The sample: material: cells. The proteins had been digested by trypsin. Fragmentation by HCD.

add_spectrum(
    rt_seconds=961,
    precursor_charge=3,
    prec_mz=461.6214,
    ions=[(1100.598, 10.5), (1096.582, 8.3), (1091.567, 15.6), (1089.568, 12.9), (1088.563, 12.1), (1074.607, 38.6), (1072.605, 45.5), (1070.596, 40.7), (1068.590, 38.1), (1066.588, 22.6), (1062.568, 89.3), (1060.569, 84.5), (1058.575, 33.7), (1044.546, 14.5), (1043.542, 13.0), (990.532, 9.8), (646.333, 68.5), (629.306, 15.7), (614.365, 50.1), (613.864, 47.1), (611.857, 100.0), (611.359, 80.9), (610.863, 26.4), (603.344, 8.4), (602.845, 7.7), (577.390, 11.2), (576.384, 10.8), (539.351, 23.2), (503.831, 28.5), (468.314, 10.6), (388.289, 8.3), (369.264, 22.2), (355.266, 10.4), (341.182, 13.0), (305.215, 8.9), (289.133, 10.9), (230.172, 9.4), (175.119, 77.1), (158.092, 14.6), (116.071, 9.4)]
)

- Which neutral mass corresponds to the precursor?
  1381.842 Da, i.e. (m/z − 1.00728) × 3.

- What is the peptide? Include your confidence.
  [TMTpro]-K[TMTpro]PTAAMR 0.99

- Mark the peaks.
  y1: 175.119
y6: 646.333
b4²⁺: 503.831
b5²⁺: 539.351
b1²⁺: 369.264
y6-NH3: 629.306
y1-NH3: 158.092
PTAA internal: 341.182
y2-NH3: 289.133
b3²⁺: 468.314
intact tag: 305.215